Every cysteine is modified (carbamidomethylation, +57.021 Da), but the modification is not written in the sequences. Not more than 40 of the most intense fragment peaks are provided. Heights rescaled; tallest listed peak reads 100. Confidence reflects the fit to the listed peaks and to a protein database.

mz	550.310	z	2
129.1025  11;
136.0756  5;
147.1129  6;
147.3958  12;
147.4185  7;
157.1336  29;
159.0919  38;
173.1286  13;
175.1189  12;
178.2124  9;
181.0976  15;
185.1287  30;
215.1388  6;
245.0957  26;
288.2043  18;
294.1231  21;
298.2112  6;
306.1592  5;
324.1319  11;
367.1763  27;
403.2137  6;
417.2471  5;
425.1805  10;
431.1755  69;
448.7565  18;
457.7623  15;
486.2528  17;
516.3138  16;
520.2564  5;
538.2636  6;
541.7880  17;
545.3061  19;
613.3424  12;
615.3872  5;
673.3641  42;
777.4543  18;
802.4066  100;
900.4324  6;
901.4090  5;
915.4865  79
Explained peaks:
y1 175.1189
y2 288.2043
y3 417.2471
y4 545.3061
y5 673.3641
y6 802.4066
y7 915.4865
b2 185.1287
b3 298.2112
a2 157.1336
Candidates:
* ALIEQQELR - 99%
Molecular formula: C47H82N14O16
Explained intensity: 44%
Backbone bonds with an ion: 7 of 8
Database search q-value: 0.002

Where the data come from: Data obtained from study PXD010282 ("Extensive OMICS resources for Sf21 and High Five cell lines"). Species listed for the study: Spodoptera frugiperda and Trichoplusia ni. The sample: strain: High Five; material: cells; extract: tryptic peptides, high pH reversed-phase prefractionated; method: MaxQuant Andromeda peak list, HCD FTMS. Protein cleavage by trypsin. Multiply charged fragments may be listed at their singly charged m/z, since the data were charge-deconvoluted.